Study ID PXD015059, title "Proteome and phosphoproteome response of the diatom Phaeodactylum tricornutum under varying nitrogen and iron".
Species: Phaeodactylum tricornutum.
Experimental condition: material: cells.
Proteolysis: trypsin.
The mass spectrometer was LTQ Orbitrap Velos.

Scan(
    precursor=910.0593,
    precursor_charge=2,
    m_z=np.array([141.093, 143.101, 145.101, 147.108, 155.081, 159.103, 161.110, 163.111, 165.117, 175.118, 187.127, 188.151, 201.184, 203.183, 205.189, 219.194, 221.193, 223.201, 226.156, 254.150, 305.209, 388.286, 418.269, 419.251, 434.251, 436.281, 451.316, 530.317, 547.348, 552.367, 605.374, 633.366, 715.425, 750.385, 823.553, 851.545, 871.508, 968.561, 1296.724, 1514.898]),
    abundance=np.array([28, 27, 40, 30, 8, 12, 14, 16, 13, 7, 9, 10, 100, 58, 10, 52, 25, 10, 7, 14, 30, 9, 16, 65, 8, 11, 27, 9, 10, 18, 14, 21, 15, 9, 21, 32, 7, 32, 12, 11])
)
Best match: (+304.21)-NK(+304.21)PGVYTK(+304.21)
Estimated probability: 0.99
Alternatives: none in contention
Modified residues: an iTRAQ 8-plex tag on the N-terminus, an iTRAQ 8-plex tag on K2 and an iTRAQ 8-plex tag on K8; Elemental formula: C62[13C]21H139N20[15N]3O21; Monoisotopic mass: 1818.1131 Da; Mass error: -5.0 ppm; Explained intensity: 28%; Backbone bonds with an ion: 6 of 7; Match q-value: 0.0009; Neutral mass: 1818.104 Da; Stretches of unproven order: G4-V5
Fragment assignments: 451.316 = y1, 552.367 = y2, 715.425 = y3, 871.508 = y5, 968.561 = y6, 419.251 = b1, 851.545 = b2, 823.553 = a2, 305.209 = intact tag